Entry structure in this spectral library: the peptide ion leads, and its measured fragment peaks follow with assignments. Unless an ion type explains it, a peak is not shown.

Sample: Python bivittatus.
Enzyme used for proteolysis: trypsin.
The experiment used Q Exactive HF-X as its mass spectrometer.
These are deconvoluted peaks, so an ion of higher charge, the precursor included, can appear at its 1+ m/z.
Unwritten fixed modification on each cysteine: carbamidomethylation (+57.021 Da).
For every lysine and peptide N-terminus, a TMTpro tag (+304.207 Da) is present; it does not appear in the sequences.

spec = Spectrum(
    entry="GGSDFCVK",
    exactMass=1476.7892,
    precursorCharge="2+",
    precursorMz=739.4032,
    mz=[120.081, 305.214, 334.241, 362.236, 391.261, 419.257, 423.132, 451.320, 478.295, 506.290, 550.388, 621.317, 710.419, 768.385, 857.488, 900.421, 910.402, 928.416, 972.514, 999.487, 1027.483, 1059.544, 1116.566, 1477.794],
    intensity=[72, 425, 32, 205, 27, 104, 27, 982, 49, 111, 295, 1000, 310, 361, 424, 316, 18, 658, 59, 150, 317, 40, 109, 883],
    ion=["imm. F", "cleaved tag", "a1", "b1", "a2", "b2", "int. DFC", "y1", "a3", "b3", "y2", "b4", "y3", "b5", "y4", "a6", "b6-H2O", "b6", "y5", "a7", "b7", "y6", "y7", "precursor"]
)
Est. probability: 0.99

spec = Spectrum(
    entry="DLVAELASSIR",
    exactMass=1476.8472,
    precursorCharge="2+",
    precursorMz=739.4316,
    mz=[158.092, 175.119, 271.174, 288.203, 305.214, 392.247, 420.241, 462.268, 505.330, 533.328, 632.394, 646.386, 703.431, 775.431, 832.474, 846.468, 945.545, 945.558, 1016.594, 1058.621, 1172.648, 1477.854],
    intensity=[14, 113, 21, 20, 24, 10, 104, 11, 10, 41, 58, 68, 39, 17, 127, 55, 56, 18, 25, 203, 40, 1000],
    ion=["y1-NH3", "y1", "y2-NH3", "y2", "cleaved tag", "a1", "b1", "y4", "a2", "b2", "b3", "y6", "b4", "y7", "b5", "y8", "y9", "b6", "b7", "y10", "b9-H2O", "precursor"]
)
Est. probability: 0.99

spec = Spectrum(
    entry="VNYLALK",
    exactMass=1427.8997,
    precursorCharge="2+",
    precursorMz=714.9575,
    mz=[136.076, 250.119, 278.113, 305.214, 348.193, 376.288, 391.198, 404.283, 451.320, 462.235, 490.331, 518.326, 564.404, 635.441, 653.395, 681.389, 705.955, 748.526, 766.478, 777.446, 794.474, 837.516, 848.485, 865.510, 911.593, 950.600, 961.574, 978.596, 1008.611, 1025.634, 1428.911],
    intensity=[20, 19, 48, 320, 11, 289, 65, 527, 561, 44, 33, 303, 342, 472, 205, 442, 10, 214, 104, 13, 490, 20, 34, 538, 98, 21, 12, 245, 12, 219, 1000],
    ion=["imm. Y", "int. NY-CO", "int. NY", "cleaved tag", "int. YLA", "a1", "int. NYL", "b1", "y1", "int. NYLA", "a2", "b2", "y2", "y3", "a3", "b3", "precursor-H2O^2", "y4", "a4", "b4-NH3", "b4", "a5", "b5-NH3", "b5", "y5", "a6", "b6-NH3", "b6", "y6-NH3", "y6", "precursor"]
)
Est. probability: 0.99

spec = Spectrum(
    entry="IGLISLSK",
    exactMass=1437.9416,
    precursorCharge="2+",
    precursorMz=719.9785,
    mz=[284.197, 305.214, 390.303, 418.298, 451.320, 475.320, 520.342, 538.352, 560.409, 588.404, 651.436, 673.493, 701.488, 738.468, 770.509, 788.520, 851.553, 873.609, 883.594, 901.604, 964.634, 970.624, 988.636, 1003.651, 1021.657, 1438.948],
    intensity=[16, 265, 218, 442, 226, 228, 11, 291, 132, 423, 138, 59, 330, 418, 59, 173, 171, 28, 100, 87, 41, 15, 81, 17, 281, 1000],
    ion=["int. GLI", "cleaved tag", "a1", "b1", "y1", "b2", "y2-H2O", "y2", "a3", "b3", "y3", "a4", "b4", "y4", "b5-H2O", "b5", "y5", "a6", "b6-H2O", "b6", "y6", "b7-H2O", "b7", "y7-H2O", "y7", "precursor"]
)
Est. probability: 0.99